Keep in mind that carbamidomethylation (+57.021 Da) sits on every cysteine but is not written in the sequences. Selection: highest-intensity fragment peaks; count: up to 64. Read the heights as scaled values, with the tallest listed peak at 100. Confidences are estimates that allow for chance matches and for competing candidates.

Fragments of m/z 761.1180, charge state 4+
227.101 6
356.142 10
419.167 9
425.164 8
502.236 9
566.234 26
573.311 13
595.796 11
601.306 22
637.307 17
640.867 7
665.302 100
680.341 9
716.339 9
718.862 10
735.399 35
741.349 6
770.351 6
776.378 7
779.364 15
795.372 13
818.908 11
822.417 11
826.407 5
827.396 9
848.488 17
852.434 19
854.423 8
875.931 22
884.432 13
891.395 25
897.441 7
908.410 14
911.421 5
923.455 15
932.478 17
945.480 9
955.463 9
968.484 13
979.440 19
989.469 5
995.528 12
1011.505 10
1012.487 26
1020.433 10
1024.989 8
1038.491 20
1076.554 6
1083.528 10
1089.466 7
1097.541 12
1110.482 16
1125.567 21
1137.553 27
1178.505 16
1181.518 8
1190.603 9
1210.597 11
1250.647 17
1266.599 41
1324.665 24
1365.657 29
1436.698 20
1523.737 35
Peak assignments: 680.341 [y6]; 795.372 [y7]; 923.455 [y8]; 1038.491 [y9]; 1137.553 [y10]; 1266.599 [y11]; 1365.657 [y12]; 1436.698 [y13]; 718.862 [y13²⁺]; 1523.737 [y14]; 818.908 [y15²⁺]; 875.931 [y16²⁺]; 932.478 [y17²⁺]; 1011.505 [y19²⁺]; 419.167 [b3]; 566.234 [b4]; 665.302 [b5]; 891.395 [b7]; 1020.433 [b8]; 1178.505 [b10]; 502.236 [b4-CH4SO]; 601.306 [b5-CH4SO]; 827.396 [b7-CH4SO]; 1089.466 [b9-H2O]; 637.307 [a5]; 227.101 [int PE]; 356.142 [int PEE]
Match: RM(ox)DFVPEESALNLSAVEVDKDTMAMVK
Estimated confidence: high
Competing matches: none found
PTMs: oxidation on M2 | Calculated monoisotopic mass: 3040.4555 Da | Explained intensity: 55% | Protein: 40S ribosomal protein S17 (PPAR00522_LOCUS21847, A0A7S0VP61) | Protein positions: 81-107 | Residues whose order the peaks leave open: R1-D3, P6-E7, S9-A10, T22-K27

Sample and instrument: Sample: Polytomella sp. SAG 198.80. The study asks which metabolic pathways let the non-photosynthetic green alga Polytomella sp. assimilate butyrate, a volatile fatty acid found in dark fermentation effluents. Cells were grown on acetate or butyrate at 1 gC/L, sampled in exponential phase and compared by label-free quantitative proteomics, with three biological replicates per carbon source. Proteolysis was carried out with trypsin. Measurements were performed with Q Exactive HF as the instrument.